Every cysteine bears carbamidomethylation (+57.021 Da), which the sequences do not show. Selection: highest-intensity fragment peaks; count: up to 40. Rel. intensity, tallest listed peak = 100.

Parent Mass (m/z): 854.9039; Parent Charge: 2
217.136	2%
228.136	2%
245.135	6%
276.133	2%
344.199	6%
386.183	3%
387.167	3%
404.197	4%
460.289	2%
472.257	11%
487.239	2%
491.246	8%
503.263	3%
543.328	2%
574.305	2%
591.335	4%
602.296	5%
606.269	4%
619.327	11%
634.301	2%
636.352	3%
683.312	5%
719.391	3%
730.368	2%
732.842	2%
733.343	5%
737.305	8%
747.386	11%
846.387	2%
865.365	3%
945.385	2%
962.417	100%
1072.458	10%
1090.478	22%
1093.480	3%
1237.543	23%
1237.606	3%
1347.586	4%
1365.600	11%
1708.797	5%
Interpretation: MIVQFQPQMDGCVR
Match probability: 0.99
Mods: only the fixed ones; Elemental formula: C72H117N21O21S3; Precursor mass error: +2.2 ppm; Explained intensity: 89%; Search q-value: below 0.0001; Order not shown by the fragments: M1-I2, G11-R14
Fragment ions:
217.136	2% = a(2)
228.136	2% = int(VQ)
245.135	6% = b(2)
276.133	2% = int(QF)
344.199	6% = b(3)
386.183	3% = ?
387.167	3% = ?
404.197	4% = ?
460.289	2% = ?
472.257	11% = b(4)
487.239	2% = ?
491.246	8% = y(4)
503.263	3% = int(VQFQ)
543.328	2% = ?
574.305	2% = ?
591.335	4% = a(5)
602.296	5% = b(5)-17
606.269	4% = y(5)
619.327	11% = b(5)
634.301	2% = ?
636.352	3% = ?
683.312	5% = y(11)(2+)
719.391	3% = a(6)
730.368	2% = b(6)-17
732.842	2% = y(12)(2+)
733.343	5% = ?
737.305	8% = y(6)
747.386	11% = b(6)
846.387	2% = p-17(2+)
865.365	3% = y(7)
945.385	2% = y(8)-17
962.417	100% = y(8)
1072.458	10% = y(9)-18
1090.478	22% = y(9)
1093.480	3% = ?
1237.543	23% = y(10)
1237.606	3% = ?
1347.586	4% = y(11)-18
1365.600	11% = y(11)
1708.797	5% = p

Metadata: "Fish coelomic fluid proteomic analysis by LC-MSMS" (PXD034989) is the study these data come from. Protease: trypsin. Spectra were acquired on timsTOF Pro.